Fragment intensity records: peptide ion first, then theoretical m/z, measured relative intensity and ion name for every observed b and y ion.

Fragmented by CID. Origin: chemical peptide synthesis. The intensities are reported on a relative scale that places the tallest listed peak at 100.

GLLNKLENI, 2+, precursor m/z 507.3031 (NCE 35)
pic 171.113 / 12.41 (b_2)
pic 246.145 / 42.90 (y_2)
pic 263.671 / 0.42 (b_5²⁺)
pic 284.197 / 17.72 (b_3)
pic 320.213 / 0.21 (b_6²⁺)
pic 375.187 / 15.21 (y_3)
pic 384.734 / 6.65 (b_7²⁺)
pic 398.240 / 16.25 (b_4)
pic 422.250 / 100.00 (y_7²⁺)
pic 441.756 / 79.69 (b_8²⁺)
pic 488.271 / 22.03 (y_4)
pic 526.335 / 12.67 (b_5)
pic 616.366 / 14.38 (y_5)
pic 639.419 / 27.22 (b_6)
pic 730.409 / 56.59 (y_6)
pic 768.461 / 89.50 (b_7)
pic 843.493 / 48.61 (y_7)
pic 882.504 / 47.83 (b_8)

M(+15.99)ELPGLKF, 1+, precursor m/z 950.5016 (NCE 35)
pic 277.085 / 0.95 (b_2)
pic 294.181 / 2.63 (y_2)
pic 390.169 / 5.43 (b_3)
pic 407.265 / 1.86 (y_3)
pic 464.287 / 2.39 (y_4)
pic 487.222 / 0.44 (b_4)
pic 544.244 / 3.84 (b_5)
pic 561.340 / 100.00 (y_5)
pic 657.328 / 30.13 (b_6)
pic 674.424 / 38.70 (y_6)
pic 785.423 / 8.21 (b_7)
pic 803.466 / 4.18 (y_7)

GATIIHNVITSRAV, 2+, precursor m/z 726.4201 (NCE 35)
pic 230.114 / 3.72 (b_3)
pic 343.198 / 9.63 (b_4)
pic 345.224 / 4.17 (y_3)
pic 354.195 / 1.07 (b_7²⁺)
pic 373.232 / 0.26 (y_7²⁺)
pic 430.253 / 0.11 (y_8²⁺)
pic 432.257 / 9.39 (y_4)
pic 456.282 / 7.03 (b_5)
pic 460.272 / 0.22 (b_9²⁺)
pic 498.783 / 27.39 (y_9²⁺)
pic 533.304 / 29.22 (y_5)
pic 554.311 / 0.21 (b_11²⁺)
pic 555.325 / 15.65 (y_10²⁺)
pic 593.341 / 25.56 (b_6)
pic 611.867 / 9.02 (y_11²⁺)
pic 632.362 / 46.61 (b_12²⁺)
pic 646.388 / 37.43 (y_6)
pic 662.391 / 10.22 (y_12²⁺)
pic 667.881 / 48.00 (b_13²⁺)
pic 697.909 / 1.18 (y_13²⁺)
pic 707.383 / 10.25 (b_7)
pic 745.457 / 22.14 (y_7)
pic 806.452 / 19.02 (b_8)
pic 859.500 / 67.72 (y_8)
pic 919.536 / 18.75 (b_9)
pic 996.559 / 100.00 (y_9)
pic 1020.584 / 5.97 (b_10)
pic 1107.616 / 2.63 (b_11)
pic 1109.643 / 37.35 (y_10)
pic 1222.727 / 2.28 (y_11)
pic 1323.774 / 0.26 (y_12)

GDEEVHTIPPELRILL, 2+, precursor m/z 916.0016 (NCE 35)
pic 302.098 / 0.05 (b_3)
pic 358.270 / 0.17 (y_3)
pic 431.141 / 0.43 (b_4)
pic 441.204 / 0.09 (b_8²⁺)
pic 475.805 / 0.17 (y_8²⁺)
pic 514.371 / 0.83 (y_4)
pic 530.209 / 0.74 (b_5)
pic 532.347 / 0.05 (y_9²⁺)
pic 538.256 / 0.04 (b_10²⁺)
pic 627.455 / 6.68 (y_5)
pic 651.401 / 3.41 (y_11²⁺)
pic 667.268 / 4.89 (b_6)
pic 700.935 / 1.14 (y_12²⁺)
pic 737.370 / 1.77 (b_13²⁺)
pic 756.498 / 1.26 (y_6)
pic 765.456 / 0.61 (y_13²⁺)
pic 768.316 / 8.21 (b_7)
pic 793.912 / 4.04 (b_14²⁺)
pic 829.977 / 6.92 (y_14²⁺)
pic 850.454 / 12.06 (b_15²⁺)
pic 853.551 / 5.15 (y_7)
pic 881.400 / 40.89 (b_8)
pic 887.491 / 0.72 (y_15²⁺)
pic 950.603 / 100.00 (y_8)
pic 978.453 / 0.83 (b_9)
pic 1063.687 / 9.72 (y_9)
pic 1075.505 / 0.16 (b_10)
pic 1164.735 / 9.06 (y_10)
pic 1204.548 / 2.02 (b_11)
pic 1301.794 / 4.82 (y_11)
pic 1317.632 / 0.38 (b_12)
pic 1400.862 / 0.29 (y_12)
pic 1473.733 / 0.08 (b_13)
pic 1529.905 / 0.01 (y_13)
pic 1586.817 / 0.11 (b_14)
pic 1658.948 / 0.01 (y_14)

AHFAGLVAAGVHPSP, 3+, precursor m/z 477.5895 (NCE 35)
pic 203.103 / 15.70 (y_2)
pic 209.103 / 1.08 (b_2)
pic 214.108 / 0.79 (b_4²⁺)
pic 219.111 / 1.70 (y_4²⁺)
pic 297.156 / 1.09 (y_6²⁺)
pic 299.161 / 1.11 (b_6²⁺)
pic 300.155 / 5.36 (y_3)
pic 332.674 / 23.16 (y_7²⁺)
pic 348.695 / 15.77 (b_7²⁺)
pic 356.172 / 2.78 (b_3)
pic 368.193 / 33.06 (y_8²⁺)
pic 384.214 / 55.42 (b_8²⁺)
pic 417.727 / 9.94 (y_9²⁺)
pic 419.732 / 100.00 (b_9²⁺)
pic 427.209 / 5.19 (b_4)
pic 437.214 / 15.78 (y_4)
pic 448.243 / 52.64 (b_10²⁺)
pic 484.230 / 1.86 (b_5)
pic 497.777 / 11.46 (b_11²⁺)
pic 536.283 / 19.62 (y_5)
pic 538.298 / 2.21 (y_12²⁺)
pic 566.307 / 19.10 (b_12²⁺)
pic 593.304 / 70.21 (y_6)
pic 597.314 / 15.08 (b_6)
pic 658.349 / 18.54 (b_14²⁺)
pic 664.341 / 24.91 (y_7)
pic 680.362 / 0.30 (y_14²⁺)
pic 696.383 / 18.05 (b_7)
pic 735.378 / 16.27 (y_8)
pic 767.420 / 9.37 (b_8)
pic 838.457 / 4.48 (b_9)
pic 895.478 / 0.63 (b_10)
pic 947.531 / 0.22 (y_10)